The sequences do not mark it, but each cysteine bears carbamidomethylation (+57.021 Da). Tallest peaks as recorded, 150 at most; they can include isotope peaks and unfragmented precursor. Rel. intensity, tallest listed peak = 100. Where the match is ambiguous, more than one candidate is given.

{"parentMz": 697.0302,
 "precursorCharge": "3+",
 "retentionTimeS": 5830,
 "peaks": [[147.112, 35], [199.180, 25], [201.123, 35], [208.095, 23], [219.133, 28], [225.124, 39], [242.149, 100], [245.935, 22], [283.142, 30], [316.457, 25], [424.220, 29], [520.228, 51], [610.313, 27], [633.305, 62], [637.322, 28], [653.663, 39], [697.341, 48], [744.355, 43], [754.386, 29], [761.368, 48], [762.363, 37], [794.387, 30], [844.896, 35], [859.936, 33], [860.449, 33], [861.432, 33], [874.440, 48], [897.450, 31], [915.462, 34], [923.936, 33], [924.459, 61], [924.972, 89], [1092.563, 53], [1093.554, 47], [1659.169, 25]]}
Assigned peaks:
m/z 147.11: y1+
m/z 225.12: b2-NH3+
m/z 242.15: b2+
m/z 520.23: y4+
m/z 633.31: y5+
m/z 744.36: y6-NH3+
m/z 761.37: y6+
m/z 859.94: y15++
m/z 874.44: y7+
m/z 915.46: y16-H2O++
m/z 924.46: y16++
m/z 1092.56: y9+
Candidates, best first:
1. IQEVDGKVQAFLQLDEEK, 0.90
Elemental formula: C92H149N23O32
Theoretical neutral mass: 2088.0739 Da
Precursor error: -2.5 ppm
Backbone bonds with an ion: 8 of 17
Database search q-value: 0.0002
Protein match: Glutamyl-tRNA(Gln) amidotransferase subunit A (gatA, A0ABM5LTF3)
Position in protein: 33-50
Neutral mass: 2088.069 Da

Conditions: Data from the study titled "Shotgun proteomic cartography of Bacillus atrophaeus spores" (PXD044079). Material from Bacillus atrophaeus ATCC 9372 was analysed. Enzymatic digestion was performed using trypsin. The instrument was Q Exactive HF.